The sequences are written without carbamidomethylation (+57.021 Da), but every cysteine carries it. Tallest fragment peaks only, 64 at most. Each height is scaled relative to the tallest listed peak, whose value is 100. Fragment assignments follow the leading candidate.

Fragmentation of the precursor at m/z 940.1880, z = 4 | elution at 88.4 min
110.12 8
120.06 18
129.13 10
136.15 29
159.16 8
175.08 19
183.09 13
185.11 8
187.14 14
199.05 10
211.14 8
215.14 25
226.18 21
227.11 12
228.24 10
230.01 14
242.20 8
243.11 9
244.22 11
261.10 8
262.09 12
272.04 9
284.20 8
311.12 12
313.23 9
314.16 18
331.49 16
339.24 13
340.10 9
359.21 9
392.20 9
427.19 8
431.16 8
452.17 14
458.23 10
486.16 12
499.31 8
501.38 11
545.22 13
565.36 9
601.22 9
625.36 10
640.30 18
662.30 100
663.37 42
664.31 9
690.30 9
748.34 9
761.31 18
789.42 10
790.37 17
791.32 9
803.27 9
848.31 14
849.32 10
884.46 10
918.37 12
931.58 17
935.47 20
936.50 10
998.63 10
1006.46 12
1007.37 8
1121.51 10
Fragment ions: imm(F) = 120.06; y1 = 175.08; a2 = 187.14; b2 = 215.14; y2-NH3 = 272.04; b3 = 314.16; y3 = 452.17; y4 = 565.36; y5 = 662.30; y5 13C = 663.37; y6 = 761.31; y7 = 848.31; y8-NH3 = 918.37; y8 = 935.47; y8 13C = 936.50; y9 = 1006.46; y9 13C = 1007.37; y10 = 1121.51
Suggested sequence: TLVYCSEGSPEGFNPQLFTSGTTYDASSVPIYNR, 0.90
Molecular formula: C166H245N41O57S | Precursor mass error: -0.7 ppm | Bond coverage: 11 of 33 | Precursor neutral mass: 3756.723 Da | Stretches of unproven order: T1-L2, Y4-Y24, Y32-N33

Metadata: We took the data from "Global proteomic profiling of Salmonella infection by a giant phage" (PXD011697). Organism(s): Salmonella phage SPN3US. The sample: material: cells; medium: M9CA medium with glucose. The enzyme used for digestion was trypsin. Acquisition instrument: Orbitrap Fusion Lumos. The fragment scans are low resolution (about ±0.5 m/z).